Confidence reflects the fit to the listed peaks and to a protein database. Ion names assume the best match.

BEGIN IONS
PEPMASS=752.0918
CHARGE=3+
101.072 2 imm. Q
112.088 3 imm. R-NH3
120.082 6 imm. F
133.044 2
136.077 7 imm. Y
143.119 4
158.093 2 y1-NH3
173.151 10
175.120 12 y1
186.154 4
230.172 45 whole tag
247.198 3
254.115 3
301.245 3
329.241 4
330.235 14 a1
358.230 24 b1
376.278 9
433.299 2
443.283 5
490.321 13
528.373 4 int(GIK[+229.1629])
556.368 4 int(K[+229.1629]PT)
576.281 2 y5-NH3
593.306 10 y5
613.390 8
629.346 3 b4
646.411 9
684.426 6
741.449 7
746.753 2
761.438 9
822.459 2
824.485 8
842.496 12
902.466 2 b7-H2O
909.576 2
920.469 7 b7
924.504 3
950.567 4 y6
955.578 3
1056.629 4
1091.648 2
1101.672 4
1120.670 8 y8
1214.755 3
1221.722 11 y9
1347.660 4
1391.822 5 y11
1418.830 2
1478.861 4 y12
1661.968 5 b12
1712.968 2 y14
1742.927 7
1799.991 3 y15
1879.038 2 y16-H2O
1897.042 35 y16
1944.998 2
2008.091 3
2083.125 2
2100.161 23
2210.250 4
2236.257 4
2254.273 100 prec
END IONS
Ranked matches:
1. [+229.1629]-QPSSFSGITGIK[+229.1629]PTYGR: very strong
PTMs: a TMT 6/10/11-plex tag on the N-terminus and a TMT 6/10/11-plex tag on K12; Chemical formula: C96[13C]8H166N24[15N]2O29; Theoretical neutral mass: 2253.2523 Da; Precursor error: +0.6 ppm; Share of listed intensity explained: 62%; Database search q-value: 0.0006; Protein: Glutamyl-tRNA(Gln) amidotransferase subunit A (gatA, Q0KFF8); Precursor neutral mass: 2253.254 Da

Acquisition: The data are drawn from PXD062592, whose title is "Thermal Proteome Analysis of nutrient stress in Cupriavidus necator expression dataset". The sample originates from Cupriavidus necator H16. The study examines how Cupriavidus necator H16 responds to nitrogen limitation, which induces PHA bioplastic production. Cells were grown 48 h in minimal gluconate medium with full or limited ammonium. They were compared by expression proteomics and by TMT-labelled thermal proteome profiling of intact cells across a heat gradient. Experimental condition: strain: H16; material: cells. The protease here was trypsin. Spectrometer: Q Exactive. These are deconvoluted peaks, so an ion of higher charge, the precursor included, can appear at its 1+ m/z.